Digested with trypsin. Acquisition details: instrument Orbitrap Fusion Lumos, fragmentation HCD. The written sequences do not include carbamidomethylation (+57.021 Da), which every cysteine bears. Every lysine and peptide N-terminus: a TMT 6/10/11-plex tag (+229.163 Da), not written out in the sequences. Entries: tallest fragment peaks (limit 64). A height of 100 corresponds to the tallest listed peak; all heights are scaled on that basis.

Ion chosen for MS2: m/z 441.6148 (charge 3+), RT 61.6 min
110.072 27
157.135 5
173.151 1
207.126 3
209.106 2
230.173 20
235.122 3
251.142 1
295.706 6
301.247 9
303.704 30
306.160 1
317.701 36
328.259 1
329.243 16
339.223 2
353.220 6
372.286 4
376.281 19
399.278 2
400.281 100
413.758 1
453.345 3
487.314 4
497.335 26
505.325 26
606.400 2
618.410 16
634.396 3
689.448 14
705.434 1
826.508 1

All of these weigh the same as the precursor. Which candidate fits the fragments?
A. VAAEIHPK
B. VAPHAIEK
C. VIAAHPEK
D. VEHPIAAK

Option B. b and y ion matches: 3 for A, 13 for B, 3 for C and 2 for D.

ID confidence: almost certain, 99%
Peaks accounted for:
imm. H 110.072
internal PH-CO 207.126
internal HA 209.106
intact tag 230.173
internal PH 235.122
a1 301.247
internal APH 306.160
b4²⁺ 317.701
b1 329.243
b5²⁺ 353.220
a2 372.286
y1 376.281
b2 400.281
y5²⁺ 413.758
y2-H2O 487.314
b3 497.335
y2 505.325
a4 606.400
y3 618.410
b4 634.396
y4 689.448
b5 705.434
y5 826.508